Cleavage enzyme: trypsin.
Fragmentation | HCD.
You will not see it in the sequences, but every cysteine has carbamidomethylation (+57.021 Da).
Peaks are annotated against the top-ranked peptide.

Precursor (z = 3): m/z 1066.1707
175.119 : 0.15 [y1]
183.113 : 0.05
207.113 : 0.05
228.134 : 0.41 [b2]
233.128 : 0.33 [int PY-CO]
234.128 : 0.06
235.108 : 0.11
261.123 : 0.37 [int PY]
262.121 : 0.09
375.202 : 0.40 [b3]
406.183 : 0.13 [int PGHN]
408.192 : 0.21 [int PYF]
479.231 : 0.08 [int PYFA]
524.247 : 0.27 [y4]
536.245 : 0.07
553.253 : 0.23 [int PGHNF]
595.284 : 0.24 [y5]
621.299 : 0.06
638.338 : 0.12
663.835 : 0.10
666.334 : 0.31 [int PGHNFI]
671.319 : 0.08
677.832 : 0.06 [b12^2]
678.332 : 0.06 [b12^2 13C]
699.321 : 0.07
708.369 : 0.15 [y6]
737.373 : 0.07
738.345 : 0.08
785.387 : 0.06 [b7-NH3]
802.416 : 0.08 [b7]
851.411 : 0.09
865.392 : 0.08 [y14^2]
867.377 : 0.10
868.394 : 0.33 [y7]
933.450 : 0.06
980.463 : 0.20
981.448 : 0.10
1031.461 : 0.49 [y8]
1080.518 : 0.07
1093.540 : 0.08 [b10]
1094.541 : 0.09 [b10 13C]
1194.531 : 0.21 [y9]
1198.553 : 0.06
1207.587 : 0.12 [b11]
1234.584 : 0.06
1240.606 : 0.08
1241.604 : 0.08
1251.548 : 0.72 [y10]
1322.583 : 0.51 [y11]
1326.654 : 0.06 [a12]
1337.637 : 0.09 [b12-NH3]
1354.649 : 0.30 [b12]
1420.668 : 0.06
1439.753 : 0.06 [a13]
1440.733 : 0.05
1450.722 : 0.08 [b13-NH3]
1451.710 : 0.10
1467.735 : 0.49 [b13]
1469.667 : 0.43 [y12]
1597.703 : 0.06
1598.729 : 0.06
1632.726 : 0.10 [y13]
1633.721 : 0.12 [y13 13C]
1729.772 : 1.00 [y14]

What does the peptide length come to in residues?
It contains 27 residues.

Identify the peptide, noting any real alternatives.
INFIENAPGHNFIPYFAGYYCLAGYER
Confidence: secure, 99%

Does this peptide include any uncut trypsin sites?
No site was missed.

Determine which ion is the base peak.
The peak at m/z 1729.772 comes from y14, that is, the last 14 residues (PYFAGYYCLAGYER), charge 1+.